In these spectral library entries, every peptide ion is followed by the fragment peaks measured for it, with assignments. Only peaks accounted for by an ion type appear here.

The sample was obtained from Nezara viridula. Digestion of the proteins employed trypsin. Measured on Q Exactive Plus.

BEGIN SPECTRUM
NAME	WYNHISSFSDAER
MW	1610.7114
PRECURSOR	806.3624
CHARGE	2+
| M/Z | RelativeIntensity | ion |
| ---: | ---: | ---: |
| 159.092 | 71 | W immonium |
| 175.119 | 162 | y1 |
| 223.155 | 54 | int HI-CO |
| 224.115 | 83 | int NH-CO |
| 251.149 | 56 | int HI |
| 252.109 | 151 | int NH |
| 322.155 | 167 | a2 |
| 350.150 | 91 | b2 |
| 358.168 | 11 | y3-NH3 |
| 365.193 | 73 | int NHI |
| 375.198 | 268 | y3 |
| 415.171 | 51 | int YNH |
| 447.165 | 32 | b3-NH3 |
| 464.191 | 63 | b3 |
| 490.220 | 23 | y4 |
| 528.256 | 13 | int YNHI |
| 573.256 | 183 | a4 |
| 574.769 | 151 | y10++ |
| 577.258 | 65 | y5 |
| 584.227 | 62 | b4-NH3 |
| 601.250 | 176 | b4 |
| 623.279 | 67 | y11-NH3++ |
| 631.790 | 177 | y11++ |
| 686.339 | 125 | a5 |
| 697.305 | 46 | b5-NH3 |
| 704.808 | 33 | y12-NH3++ |
| 713.322 | 66 | y12++ |
| 713.825 | 75 | y12++ M+1 |
| 714.334 | 200 | b5 |
| 724.323 | 73 | y6 |
| 784.346 | 11 | b6-NH3 |
| 797.354 | 28 | precursor-H2O++ |
| 797.851 | 309 | precursor-NH3++ |
| 801.362 | 29 | b6 |
| 811.358 | 149 | y7 |
| 880.371 | 34 | y8-H2O |
| 898.389 | 1000 | y8 |
| 1011.474 | 413 | y9 |
| 1148.532 | 183 | y10 |
| 1237.523 | 21 | b10 |
| 1245.550 | 11 | y11-NH3 |
| 1262.578 | 133 | y11 |
| 1437.607 | 22 | b12 |
END SPECTRUM
Confidence: almost certain, 99%

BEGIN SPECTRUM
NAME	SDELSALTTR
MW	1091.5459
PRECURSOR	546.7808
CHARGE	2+
| M/Z | RelativeIntensity | ion |
| ---: | ---: | ---: |
| 84.045 | 74 | E-H2O immonium |
| 86.097 | 365 | L/I immonium |
| 88.040 | 65 | D immonium |
| 102.055 | 165 | E immonium |
| 131.081 | 24 | int SA-CO |
| 159.077 | 19 | int SA |
| 175.071 | 203 | a2 |
| 175.119 | 61 | y1 |
| 185.055 | 20 | b2-H2O |
| 197.128 | 26 | int LT-H2O |
| 203.066 | 604 | b2 |
| 215.139 | 50 | int LT |
| 217.081 | 187 | int DE-CO |
| 243.134 | 65 | int EL |
| 245.076 | 177 | int DE |
| 276.167 | 49 | y2 |
| 304.113 | 51 | a3 |
| 314.098 | 63 | b3-H2O |
| 332.108 | 521 | b3 |
| 358.160 | 22 | int DEL |
| 377.213 | 143 | y3 |
| 417.196 | 46 | a4 |
| 427.182 | 22 | b4-H2O |
| 445.193 | 55 | b4 |
| 490.297 | 214 | y4 |
| 537.774 | 78 | precursor-H2O++ |
| 538.263 | 23 | precursor-NH3++ |
| 561.333 | 315 | y5 |
| 630.354 | 57 | y6-H2O |
| 648.366 | 1000 | y6 |
| 761.451 | 385 | y7 |
| 890.495 | 157 | y8 |
END SPECTRUM
Confidence: almost certain, 99%